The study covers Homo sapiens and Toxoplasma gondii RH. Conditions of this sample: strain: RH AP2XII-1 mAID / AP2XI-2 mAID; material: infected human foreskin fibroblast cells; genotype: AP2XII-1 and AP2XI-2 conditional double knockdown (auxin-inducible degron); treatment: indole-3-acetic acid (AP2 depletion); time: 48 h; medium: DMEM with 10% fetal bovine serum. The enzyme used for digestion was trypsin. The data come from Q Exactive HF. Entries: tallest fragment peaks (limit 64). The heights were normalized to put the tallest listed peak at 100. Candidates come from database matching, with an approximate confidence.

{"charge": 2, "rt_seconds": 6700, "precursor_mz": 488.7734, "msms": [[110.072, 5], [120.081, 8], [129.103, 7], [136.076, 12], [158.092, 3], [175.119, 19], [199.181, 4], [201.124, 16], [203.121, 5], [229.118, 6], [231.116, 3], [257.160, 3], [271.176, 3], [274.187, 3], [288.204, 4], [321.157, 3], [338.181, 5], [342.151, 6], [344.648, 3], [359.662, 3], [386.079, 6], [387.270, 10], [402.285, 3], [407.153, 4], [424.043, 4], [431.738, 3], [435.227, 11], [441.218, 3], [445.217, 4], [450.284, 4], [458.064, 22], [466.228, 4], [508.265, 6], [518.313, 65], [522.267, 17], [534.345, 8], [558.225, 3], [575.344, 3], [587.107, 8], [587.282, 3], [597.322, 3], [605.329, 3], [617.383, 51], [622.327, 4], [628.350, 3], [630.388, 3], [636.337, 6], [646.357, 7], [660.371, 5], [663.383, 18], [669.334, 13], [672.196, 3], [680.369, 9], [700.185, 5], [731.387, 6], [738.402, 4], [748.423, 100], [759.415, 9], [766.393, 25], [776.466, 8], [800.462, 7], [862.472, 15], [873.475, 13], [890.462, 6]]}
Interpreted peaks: y1 +R at 175.119, y2 +V at 274.187, y3 +L at 387.270, y4 +M at 518.313, y5 +V at 617.383, y6 +M at 748.423, b2 +EV at 229.118, y1-NH3 at 158.092, y2-NH3 at 257.160, b3-H2O at 342.151, b4-H2O at 441.218, a2 at 201.124, int(VM-CO) at 203.121, int(VM) at 231.116
ID: EVMVMLVR
Confidence: 99%
Could also be: none close
Chemical formula: C42H77N11O11S2; Precursor mass error: +7.9 ppm; Matched intensity: 46%; Protein match: Putative U2 small nuclear ribonucleoprotein family protein (BN1205_044490, B9QFB9); Position in protein: 849-856